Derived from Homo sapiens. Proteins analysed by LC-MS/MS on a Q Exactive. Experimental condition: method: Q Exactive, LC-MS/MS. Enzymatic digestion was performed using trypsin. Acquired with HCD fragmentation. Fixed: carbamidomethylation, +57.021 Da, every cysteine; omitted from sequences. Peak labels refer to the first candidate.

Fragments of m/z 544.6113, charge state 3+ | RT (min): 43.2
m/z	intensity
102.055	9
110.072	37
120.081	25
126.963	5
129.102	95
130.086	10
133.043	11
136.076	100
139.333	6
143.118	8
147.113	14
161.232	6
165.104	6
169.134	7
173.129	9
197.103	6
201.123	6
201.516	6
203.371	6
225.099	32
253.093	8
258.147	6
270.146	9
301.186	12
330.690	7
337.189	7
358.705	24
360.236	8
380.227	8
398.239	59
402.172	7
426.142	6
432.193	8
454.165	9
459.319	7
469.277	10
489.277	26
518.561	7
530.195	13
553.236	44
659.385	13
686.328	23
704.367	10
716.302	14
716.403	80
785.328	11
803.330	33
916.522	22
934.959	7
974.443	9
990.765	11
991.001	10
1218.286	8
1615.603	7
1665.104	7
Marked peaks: y1 (147.113); y3 (360.236); y4 (489.277); y6 (659.385); y7 (716.403); y7 2+ (358.705); y9 (916.522); y13 2+ (704.367); b2 (225.099); b4 (454.165); b5 (553.236); b6 (716.302); b7 (803.330); b7 2+ (402.172); y1-H2O (129.102); y1-NH3 (130.086); b7-H2O (785.328); a2 (197.103); internal SL-CO (173.129); internal SL (201.123); internal HD (253.093); internal SLG (258.147); immonium E (102.055); immonium H (110.072); immonium Y (136.076)
Call: SHDNVYSLGGLEGRK, 99%
Modified residues: none
Residues the ladder does not order: S1-H2, D3-N4, G10-L11, G13-R14